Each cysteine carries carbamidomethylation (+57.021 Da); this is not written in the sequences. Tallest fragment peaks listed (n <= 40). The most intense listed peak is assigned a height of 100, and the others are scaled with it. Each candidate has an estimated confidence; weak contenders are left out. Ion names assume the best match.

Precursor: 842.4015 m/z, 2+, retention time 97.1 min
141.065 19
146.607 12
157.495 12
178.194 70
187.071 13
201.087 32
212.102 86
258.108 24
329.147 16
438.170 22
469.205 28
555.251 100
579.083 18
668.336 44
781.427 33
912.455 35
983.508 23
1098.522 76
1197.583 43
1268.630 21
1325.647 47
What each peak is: 555.251 is y5, 668.336 is y6 +L, 781.427 is y7 +L, 912.455 is y8 +M, 1098.522 is y10 +DA, 1197.583 is y11 +V, 1268.630 is y12 +A, 1325.647 is y13 +G, 141.065 is b2-H2O, 212.102 is b3-H2O, 469.205 is b6-H2O, 187.071 is int. EG, 201.087 is int. AE, 258.108 is int. AEG, 329.147 is int. AEGA, 438.170 is int. HGQD
Best hit: GTAEGAVDAMLLHGQDV
Confidence in the match: 0.99
Formula: C70H114N20O26S
Precursor error: -2.9 ppm
Cleavages seen: 8 of 16
From protein: ER membrane protein complex subunit 1 (EMC1, Q8N766)
Measured neutral mass: 1682.788 Da

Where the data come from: Derived from Homo sapiens. Recorded for this sample: material: retinal pigment epithelium, organelle-enriched fraction; clinical group: early AMD (Minnesota Grading System stage 2). Digest: trypsin. The instrument was Orbitrap Fusion Lumos.